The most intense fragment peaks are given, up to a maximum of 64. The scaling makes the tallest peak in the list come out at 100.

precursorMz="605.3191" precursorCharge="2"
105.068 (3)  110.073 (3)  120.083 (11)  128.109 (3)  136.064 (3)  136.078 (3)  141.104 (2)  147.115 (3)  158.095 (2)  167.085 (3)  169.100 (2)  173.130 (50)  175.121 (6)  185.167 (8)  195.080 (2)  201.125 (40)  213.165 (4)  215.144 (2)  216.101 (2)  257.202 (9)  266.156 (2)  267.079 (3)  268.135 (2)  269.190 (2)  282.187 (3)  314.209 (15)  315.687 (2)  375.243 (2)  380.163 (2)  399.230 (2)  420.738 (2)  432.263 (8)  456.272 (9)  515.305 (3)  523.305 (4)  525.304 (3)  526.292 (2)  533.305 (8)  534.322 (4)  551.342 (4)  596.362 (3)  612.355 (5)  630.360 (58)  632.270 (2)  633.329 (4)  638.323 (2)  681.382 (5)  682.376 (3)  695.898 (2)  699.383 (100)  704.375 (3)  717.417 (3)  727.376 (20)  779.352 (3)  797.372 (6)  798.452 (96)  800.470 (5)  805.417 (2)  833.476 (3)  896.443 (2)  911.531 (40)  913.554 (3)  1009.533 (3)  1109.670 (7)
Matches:
#1 SILVS[Phospho]PTGLSR: confident
Modifications: phosphorylation on S5; Explained intensity: 75%; Bonds covered: 8 of 10; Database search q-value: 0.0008; Species: Mus musculus
Ion assignments:
* 158.10 = y1-NH3
* 173.13 = a2
* 175.12 = y1
* 201.13 = b2
* 267.08 = VS[Phospho] internal
* 314.21 = b3
* 315.69 = y6++
* 375.24 = y3
* 380.16 = LVS[Phospho] internal
* 432.26 = y4
* 456.27 = y9-H3PO4++
* 515.31 = y5-H2O
* 533.31 = y5
* 612.36 = y6-H2O
* 630.36 = y6
* 699.38 = y7-H3PO4
* 779.35 = y7-H2O
* 797.37 = y7
* 798.45 = y8-H3PO4
* 896.44 = y8
* 911.53 = y9-H3PO4
* 1009.53 = y9

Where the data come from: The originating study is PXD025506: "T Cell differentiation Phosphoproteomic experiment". Sample source (organism): Mus musculus. Recorded for this sample: strain: D10.G4.1 T cell line; material: CD4+ T cells; time: 10 min; medium: RPMI 1640 with 10% fetal bovine serum and IL-2; extract: Fe-NTA phosphopeptide enrichment of tryptic digest. The protease here was trypsin. Instrument used: Q Exactive HF.